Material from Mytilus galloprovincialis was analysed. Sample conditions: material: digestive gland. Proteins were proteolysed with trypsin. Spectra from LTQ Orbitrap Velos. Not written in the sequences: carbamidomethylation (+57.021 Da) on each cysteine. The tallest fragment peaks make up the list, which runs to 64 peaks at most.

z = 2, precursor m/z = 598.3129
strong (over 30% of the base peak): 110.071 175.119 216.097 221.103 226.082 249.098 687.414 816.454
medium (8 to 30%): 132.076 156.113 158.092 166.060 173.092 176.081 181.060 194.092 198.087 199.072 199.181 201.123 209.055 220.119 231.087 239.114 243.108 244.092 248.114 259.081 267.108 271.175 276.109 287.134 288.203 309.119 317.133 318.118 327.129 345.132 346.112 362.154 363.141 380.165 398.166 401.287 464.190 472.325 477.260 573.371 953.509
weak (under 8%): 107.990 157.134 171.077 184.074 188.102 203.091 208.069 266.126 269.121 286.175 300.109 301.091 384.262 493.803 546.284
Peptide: NQHENTALLR [confident]
PTMs: none
Elemental formula: C49H82N18O17
Calculated monoisotopic mass: 1194.6105 Da
Mass error: +0.6 ppm
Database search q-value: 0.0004
Protein's organism: Mytilus galloprovincialis
Precursor neutral mass: 1194.611 Da
Residues the ladder does not order: N1-Q2
What each peak is: 110.071 [imm(H)]; 158.092 [y1-NH3]; 175.119 [y1]; 226.082 [b2-NH3]; 243.108 [b2]; 271.175 [y2-NH3]; 286.175 [internal-TAL]; 287.134 [internal-NTA]; 288.203 [y2]; 362.154 [b3-H2O]; 363.141 [b3-NH3]; 380.165 [b3]; 384.262 [y3-NH3]; 398.166 [b7++]; 401.287 [y3]; 472.325 [y4]; 477.260 [y8++]; 573.371 [y5]; 687.414 [y6]; 816.454 [y7]; 953.509 [y8]